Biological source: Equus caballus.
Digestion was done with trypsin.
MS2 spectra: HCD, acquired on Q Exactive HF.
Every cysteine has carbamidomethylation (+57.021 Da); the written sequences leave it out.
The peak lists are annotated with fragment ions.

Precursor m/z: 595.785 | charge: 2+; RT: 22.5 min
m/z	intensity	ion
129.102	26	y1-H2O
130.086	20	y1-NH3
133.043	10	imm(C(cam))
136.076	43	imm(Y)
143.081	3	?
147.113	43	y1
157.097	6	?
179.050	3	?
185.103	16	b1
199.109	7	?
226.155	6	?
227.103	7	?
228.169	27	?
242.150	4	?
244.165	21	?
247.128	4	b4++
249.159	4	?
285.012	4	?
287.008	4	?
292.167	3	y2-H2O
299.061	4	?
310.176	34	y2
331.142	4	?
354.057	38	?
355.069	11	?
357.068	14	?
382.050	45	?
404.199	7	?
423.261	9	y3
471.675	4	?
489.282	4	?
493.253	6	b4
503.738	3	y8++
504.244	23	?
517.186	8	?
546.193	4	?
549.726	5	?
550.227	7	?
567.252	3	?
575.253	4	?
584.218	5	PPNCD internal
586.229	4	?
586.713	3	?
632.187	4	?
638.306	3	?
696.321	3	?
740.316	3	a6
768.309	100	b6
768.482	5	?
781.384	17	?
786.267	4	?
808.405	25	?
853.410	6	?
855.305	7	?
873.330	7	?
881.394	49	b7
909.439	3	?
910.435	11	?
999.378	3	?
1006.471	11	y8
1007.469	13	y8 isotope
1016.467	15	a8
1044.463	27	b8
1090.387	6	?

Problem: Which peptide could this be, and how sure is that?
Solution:
1) (+27.99)-RPPNCDIYK	85%

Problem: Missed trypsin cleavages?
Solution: No missed sites.